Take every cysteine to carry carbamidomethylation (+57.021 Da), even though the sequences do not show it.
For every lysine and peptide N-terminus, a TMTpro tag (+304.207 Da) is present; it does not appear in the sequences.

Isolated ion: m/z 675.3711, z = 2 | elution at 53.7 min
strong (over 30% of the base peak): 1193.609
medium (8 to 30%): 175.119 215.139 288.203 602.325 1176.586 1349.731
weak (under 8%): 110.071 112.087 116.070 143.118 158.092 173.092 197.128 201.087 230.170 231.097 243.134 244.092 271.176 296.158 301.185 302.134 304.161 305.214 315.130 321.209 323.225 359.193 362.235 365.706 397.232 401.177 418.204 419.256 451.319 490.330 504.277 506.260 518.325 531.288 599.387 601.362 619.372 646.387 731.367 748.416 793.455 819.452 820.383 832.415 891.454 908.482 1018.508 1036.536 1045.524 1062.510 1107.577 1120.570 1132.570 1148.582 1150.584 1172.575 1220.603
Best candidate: GGVTEALNER 0.99
Mods: only the fixed ones; Elemental formula: C50[13C]7H97N15[15N]2O20; Explained intensity: 28%; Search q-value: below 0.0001; Organism: Mus musculus; Neutral mass: 1348.728 Da; Stretches of unproven order: none
Fragment annotation: y1 = 175.119 | y2 = 304.161 | y3 = 418.204 | y4 = 531.288 | y5 = 602.325 | y6 = 731.367 | y7 = 832.415 | b1 = 362.235 | b2 = 419.256 | b3 = 518.325 | b4 = 619.372 | b5 = 748.416 | b6 = 819.452 | y1-NH3 = 158.092 | y3-NH3 = 401.177 | b4-H2O = 601.362 | a3 = 490.330 | p = 1349.731 | int TEA = 302.134 | Imm-R-NH3 = 112.087 | tag ion = 305.214

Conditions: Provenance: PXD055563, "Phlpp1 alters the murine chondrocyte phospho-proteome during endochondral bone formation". The sample was prepared from Mus musculus. The sample: material: chondrocytes; extract: total protein (unenriched); fraction: 05. The enzyme used for digestion was trypsin. Instrument used: Orbitrap Fusion Lumos.